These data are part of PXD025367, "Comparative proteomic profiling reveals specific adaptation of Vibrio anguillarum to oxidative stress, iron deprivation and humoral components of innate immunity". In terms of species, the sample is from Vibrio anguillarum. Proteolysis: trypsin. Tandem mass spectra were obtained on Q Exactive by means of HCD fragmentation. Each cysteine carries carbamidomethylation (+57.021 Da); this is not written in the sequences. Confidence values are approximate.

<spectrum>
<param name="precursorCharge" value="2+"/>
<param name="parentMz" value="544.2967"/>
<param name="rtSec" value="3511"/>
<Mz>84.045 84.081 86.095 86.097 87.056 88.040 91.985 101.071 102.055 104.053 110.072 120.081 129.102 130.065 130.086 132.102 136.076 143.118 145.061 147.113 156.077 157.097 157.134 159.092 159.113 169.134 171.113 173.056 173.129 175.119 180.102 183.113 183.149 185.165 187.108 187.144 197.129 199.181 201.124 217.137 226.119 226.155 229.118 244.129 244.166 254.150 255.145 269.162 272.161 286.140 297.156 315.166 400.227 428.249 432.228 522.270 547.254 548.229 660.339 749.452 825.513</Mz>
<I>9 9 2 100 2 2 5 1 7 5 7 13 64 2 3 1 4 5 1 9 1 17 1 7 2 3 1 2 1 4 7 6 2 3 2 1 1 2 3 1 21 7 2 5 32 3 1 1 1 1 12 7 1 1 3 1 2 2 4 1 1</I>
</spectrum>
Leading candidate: (+43.01)-ISALLDGMPK (prob. 0.90)
Mods: carbamylation on the N-terminus | Molecular formula: C47H82N12O15S | Theoretical neutral mass: 1086.5743 Da | Mass error: +4.1 ppm | Explained intensity: 74% | Source protein: Nucleoside diphosphate kinase regulator (rnk, A0A191W824) | Residues: 17-26 | Protein's organism: Vibrio anguillarum | Residues the ladder does not order: G7-M8
Peaks accounted for: 84.081 = immonium K-NH3, 86.097 = immonium L/I, 88.040 = immonium D, 104.053 = immonium M, 129.102 = a_1+, 130.086 = y_1-NH3+, 145.061 = internal-DG-CO, 147.113 = y_1+, 157.097 = b_1+, 173.056 = internal-DG, 201.124 = internal-LD-CO, 226.119 = b_2-H2O+, 226.155 = y_2-H2O+, 229.118 = internal-LD, 244.129 = b_2+, 244.166 = y_2+, 254.150 = internal-SAL-H2O, 272.161 = internal-SAL, 286.140 = internal-LDG, 297.156 = b_3-H2O+, 315.166 = b_3+, 428.249 = b_4+, 432.228 = y_4+, 547.254 = y_5+, 660.339 = y_6+